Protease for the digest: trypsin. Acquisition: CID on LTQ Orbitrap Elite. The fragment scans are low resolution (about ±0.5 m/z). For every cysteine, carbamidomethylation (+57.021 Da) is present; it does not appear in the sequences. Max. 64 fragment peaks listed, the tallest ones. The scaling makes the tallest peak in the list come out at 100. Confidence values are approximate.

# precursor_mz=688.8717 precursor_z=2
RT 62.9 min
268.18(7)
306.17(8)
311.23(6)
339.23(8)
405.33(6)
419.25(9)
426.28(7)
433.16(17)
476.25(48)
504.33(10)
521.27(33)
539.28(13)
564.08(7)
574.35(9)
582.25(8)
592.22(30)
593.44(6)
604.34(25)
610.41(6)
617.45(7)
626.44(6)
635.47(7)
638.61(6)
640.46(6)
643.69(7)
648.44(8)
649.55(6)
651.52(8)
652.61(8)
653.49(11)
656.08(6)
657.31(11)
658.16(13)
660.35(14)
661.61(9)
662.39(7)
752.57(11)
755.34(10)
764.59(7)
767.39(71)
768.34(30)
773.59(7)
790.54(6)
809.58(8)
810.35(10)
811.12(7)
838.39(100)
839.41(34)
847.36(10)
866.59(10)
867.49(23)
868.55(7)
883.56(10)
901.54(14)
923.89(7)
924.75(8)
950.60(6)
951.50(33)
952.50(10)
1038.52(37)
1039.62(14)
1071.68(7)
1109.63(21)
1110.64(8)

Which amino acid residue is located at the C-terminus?
Arginine, R.

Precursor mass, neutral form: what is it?
1375.729 Da. Working: subtract the proton mass 1.00728 from the m/z, then multiply by 2.

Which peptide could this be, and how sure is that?
GPIASIAYQGLMR
Estimated confidence: 99%

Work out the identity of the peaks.
ion	m/z
b3	268.18
y2	306.17
a4	311.23
b4	339.23
y3	419.25
b5	426.28
y4	476.25
b6-18	521.27
b6	539.28
y5	604.34
b7	610.41
y12-18^2	651.52
y12^2	660.35
b8-18	755.34
y6	767.39
y6 iso1	768.34
y7	838.39
y7 iso1	839.41
b9-18	883.56
b9	901.54
y8	951.50
y8 iso1	952.50
y9	1038.52
y9 iso1	1039.62
b11	1071.68
y10	1109.63
y10 iso1	1110.64

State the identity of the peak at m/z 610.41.
m/z 610.41 corresponds to b7, i.e. the first 7 residues (GPIASIA), charge 1+.

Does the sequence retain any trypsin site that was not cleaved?
No site was missed.

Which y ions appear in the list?
y2, y3, y4, y5, y6, y7, y8, y9, y10 and y12.

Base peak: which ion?
Ion: y7. m/z: 838.39. Corresponds to the last 7 residues (AYQGLMR), charge 1+.